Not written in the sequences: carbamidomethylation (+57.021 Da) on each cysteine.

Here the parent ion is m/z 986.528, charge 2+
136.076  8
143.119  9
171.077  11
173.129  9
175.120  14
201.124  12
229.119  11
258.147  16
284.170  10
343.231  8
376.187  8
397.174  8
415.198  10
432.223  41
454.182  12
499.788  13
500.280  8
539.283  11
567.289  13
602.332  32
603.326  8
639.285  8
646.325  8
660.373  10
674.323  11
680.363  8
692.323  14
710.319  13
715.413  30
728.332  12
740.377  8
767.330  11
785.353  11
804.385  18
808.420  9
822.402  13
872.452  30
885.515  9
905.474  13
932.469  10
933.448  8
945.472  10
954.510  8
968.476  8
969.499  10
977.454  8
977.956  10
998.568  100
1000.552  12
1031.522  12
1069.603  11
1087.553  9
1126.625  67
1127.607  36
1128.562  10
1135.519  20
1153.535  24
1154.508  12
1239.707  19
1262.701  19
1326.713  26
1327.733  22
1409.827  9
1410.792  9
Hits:
1. SLGLQM[Oxidation]PVVVQSM[Oxidation]YIFK - 90%
Molecular formula: C90H146N20O25S2; Share of listed intensity explained: 12%; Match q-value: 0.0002; Organism: Homo sapiens; Neutral mass: 1971.041 Da; Order taken from the database: S1-L2, L4-M6, P7-V9, S12-K17
Fragment assignments:
136.076 → immonium Y
173.129 → a2
201.124 → b2
258.147 → b3
646.325 → b6
804.385 → y6
932.469 → y7
1031.522 → y8
1326.713 → y11

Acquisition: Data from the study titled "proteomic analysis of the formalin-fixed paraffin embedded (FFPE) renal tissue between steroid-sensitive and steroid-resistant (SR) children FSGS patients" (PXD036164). Organism: Homo sapiens. Sample details: material: kidney biopsy, formalin-fixed paraffin-embedded; clinical group: focal segmental glomerulosclerosis (children). The protein sample was treated with trypsin for digestion. Instrument: Q Exactive HF; fragmentation: HCD.